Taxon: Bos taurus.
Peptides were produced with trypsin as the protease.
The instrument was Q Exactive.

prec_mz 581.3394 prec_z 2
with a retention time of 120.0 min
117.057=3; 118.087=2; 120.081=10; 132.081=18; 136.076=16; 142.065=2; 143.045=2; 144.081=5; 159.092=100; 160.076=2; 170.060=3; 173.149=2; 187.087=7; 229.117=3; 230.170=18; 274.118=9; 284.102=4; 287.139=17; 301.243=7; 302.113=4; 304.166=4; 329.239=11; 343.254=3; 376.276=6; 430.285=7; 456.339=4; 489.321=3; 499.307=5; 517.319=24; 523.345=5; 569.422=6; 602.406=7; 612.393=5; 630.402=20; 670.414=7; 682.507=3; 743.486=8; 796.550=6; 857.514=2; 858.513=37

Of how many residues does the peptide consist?
A total of 8 residues.

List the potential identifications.
(+229.16)-VTSILDWV
Chance of being right: 0.99
Alternatives: n/a

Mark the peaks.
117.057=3 unassigned; 118.087=2 y1; 120.081=10 unassigned; 132.081=18 unassigned; 136.076=16 unassigned; 142.065=2 unassigned; 143.045=2 unassigned; 144.081=5 unassigned; 159.092=100 imm W; 160.076=2 unassigned; 170.060=3 unassigned; 173.149=2 unassigned; 187.087=7 unassigned; 229.117=3 internal-LD; 230.170=18 intact tag; 274.118=9 internal-DW-CO; 284.102=4 unassigned; 287.139=17 unassigned; 301.243=7 a1; 302.113=4 internal-DW; 304.166=4 y2; 329.239=11 b1; 343.254=3 unassigned; 376.276=6 unassigned; 430.285=7 b2; 456.339=4 unassigned; 489.321=3 a3; 499.307=5 b3-H2O; 517.319=24 b3; 523.345=5 unassigned; 569.422=6 unassigned; 602.406=7 a4; 612.393=5 b4-H2O; 630.402=20 b4; 670.414=7 unassigned; 682.507=3 unassigned; 743.486=8 b5; 796.550=6 unassigned; 857.514=2 unassigned; 858.513=37 b6

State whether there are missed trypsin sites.
Zero.